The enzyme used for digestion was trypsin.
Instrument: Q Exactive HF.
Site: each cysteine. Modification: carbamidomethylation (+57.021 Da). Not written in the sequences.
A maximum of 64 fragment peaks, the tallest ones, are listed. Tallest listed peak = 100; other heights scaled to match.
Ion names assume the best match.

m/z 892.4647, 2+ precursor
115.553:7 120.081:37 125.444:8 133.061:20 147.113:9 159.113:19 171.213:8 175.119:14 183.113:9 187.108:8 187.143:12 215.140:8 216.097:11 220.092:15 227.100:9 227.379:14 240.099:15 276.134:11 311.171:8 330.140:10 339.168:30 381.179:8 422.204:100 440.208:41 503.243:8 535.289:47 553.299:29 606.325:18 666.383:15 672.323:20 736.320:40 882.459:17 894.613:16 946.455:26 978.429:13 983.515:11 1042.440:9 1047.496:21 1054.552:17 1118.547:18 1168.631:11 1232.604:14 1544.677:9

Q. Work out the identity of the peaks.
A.
  147.113 y1 +K
  381.179 y3 +SM[Oxidation]
  736.320 y6 +PEE
  946.455 y8 +PL
  1047.496 y9 +T
  1118.547 y10 +A
  240.099 b2 +[Gln->pyro-Glu]-QQ
  339.168 b3 +V
  440.208 b4 +T
  553.299 b5 +I
  666.383 b6 +L
  672.323 y6-CH4SO
  882.459 y8-CH4SO
  422.204 b4-H2O
  535.289 b5-H2O
  311.171 a3
  187.143 internal-TI-CO
  215.140 internal-TI

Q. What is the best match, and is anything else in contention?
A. [Gln->pyro-Glu]-QQVTILATPLPEESM[Oxidation]K
Probability: 99%

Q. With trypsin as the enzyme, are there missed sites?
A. Missed sites: 0.

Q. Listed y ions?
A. y1, y3, y6, y8, y9 and y10.

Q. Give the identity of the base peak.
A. m/z 422.204: b4-H2O, the first 4 residues (QQVT), charge 1+ after loss of water.